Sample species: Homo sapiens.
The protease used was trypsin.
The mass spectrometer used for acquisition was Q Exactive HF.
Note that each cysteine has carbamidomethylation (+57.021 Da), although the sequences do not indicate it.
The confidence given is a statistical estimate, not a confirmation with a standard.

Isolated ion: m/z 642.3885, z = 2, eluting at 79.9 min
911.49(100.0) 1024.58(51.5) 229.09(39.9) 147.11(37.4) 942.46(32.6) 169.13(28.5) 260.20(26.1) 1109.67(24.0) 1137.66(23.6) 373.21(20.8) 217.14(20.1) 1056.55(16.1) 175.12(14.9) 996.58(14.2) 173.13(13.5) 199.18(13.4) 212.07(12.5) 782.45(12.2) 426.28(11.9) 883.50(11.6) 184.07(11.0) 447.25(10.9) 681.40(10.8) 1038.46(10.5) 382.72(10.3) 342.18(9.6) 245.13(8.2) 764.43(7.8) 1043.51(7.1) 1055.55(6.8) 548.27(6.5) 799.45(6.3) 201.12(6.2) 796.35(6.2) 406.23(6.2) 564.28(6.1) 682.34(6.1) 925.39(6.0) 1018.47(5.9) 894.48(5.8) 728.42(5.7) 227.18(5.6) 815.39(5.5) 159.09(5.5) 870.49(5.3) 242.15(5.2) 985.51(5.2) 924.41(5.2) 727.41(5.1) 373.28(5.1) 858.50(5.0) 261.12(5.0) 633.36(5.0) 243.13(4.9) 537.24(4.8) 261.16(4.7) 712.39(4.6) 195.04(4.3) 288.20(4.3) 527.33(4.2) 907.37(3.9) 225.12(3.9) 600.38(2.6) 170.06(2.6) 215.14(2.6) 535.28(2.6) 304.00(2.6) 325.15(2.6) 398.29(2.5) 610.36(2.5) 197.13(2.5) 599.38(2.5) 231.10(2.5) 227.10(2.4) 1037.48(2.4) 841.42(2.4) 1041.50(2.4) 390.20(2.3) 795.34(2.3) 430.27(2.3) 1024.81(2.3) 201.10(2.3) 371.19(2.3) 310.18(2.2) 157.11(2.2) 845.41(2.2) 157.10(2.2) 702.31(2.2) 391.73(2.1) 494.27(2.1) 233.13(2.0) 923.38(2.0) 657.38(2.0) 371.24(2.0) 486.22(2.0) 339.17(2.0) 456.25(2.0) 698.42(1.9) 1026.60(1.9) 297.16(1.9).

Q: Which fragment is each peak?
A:
147.11 → y(1) +K
260.20 → y(2) +I
373.28 → y(3) +I
858.50 → y(8)
426.28 → b(4)
610.36 → b(6) +PS
681.40 → b(7) +A
782.45 → b(8) +T
391.73 → b(8)++
911.49 → b(9) +E
456.25 → b(9)++
1024.58 → b(10) +I
1137.66 → b(11) +I
657.38 → y(6)-NH3
996.58 → y(10)-H2O
1109.67 → y(11)-H2O
764.43 → b(8)-H2O
382.72 → b(8)-H2O++
894.48 → b(9)-NH3
447.25 → b(9)-H2O++
398.29 → a(4)
883.50 → a(9)
157.10 → int(GV)
169.13 → int(VP-CO)
197.13 → int(VP)
199.18 → int(II-CO)
215.14 → int(EI-CO)
225.12 → int(EI-H2O)
227.18 → int(II)
231.10 → int(TE)
243.13 → int(EI)
486.22 → int(PSATE)

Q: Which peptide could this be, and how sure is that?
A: RIGVPSATEIIK, 99%

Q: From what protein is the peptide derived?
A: Nucleolar RNA helicase 2 (DDX21, Q9NR30), residues 562 to 573.

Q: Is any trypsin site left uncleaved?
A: Total missed: 1 (after R1).

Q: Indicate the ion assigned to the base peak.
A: The peak at m/z 911.49 is the ion b(9), which here means the first 9 residues (RIGVPSATE), charge 1+.